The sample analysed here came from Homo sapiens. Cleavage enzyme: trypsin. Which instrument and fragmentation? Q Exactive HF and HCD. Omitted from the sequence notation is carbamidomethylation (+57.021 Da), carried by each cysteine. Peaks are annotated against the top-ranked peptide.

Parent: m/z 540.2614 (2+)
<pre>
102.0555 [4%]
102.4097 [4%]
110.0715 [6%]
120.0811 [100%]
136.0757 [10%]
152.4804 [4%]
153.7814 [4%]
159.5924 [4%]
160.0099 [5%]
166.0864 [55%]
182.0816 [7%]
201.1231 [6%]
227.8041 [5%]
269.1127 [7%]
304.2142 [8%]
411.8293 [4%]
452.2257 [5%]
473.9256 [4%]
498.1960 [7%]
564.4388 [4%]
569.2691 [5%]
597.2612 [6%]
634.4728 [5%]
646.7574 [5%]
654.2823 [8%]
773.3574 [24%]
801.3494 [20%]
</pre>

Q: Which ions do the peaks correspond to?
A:
110.0715 → immonium H
120.0811 → immonium F
166.0864 → y1+
498.1960 → b5+
569.2691 → a6+
597.2612 → b6+
654.2823 → b7+
773.3574 → a8+
801.3494 → b8+

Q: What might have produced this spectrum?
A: DSTGHVGFIF - 99%

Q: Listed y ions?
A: y1.

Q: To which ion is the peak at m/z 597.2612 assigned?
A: The ion b6+ accounts for m/z 597.2612: the first 6 residues (DSTGHV), charge 1+.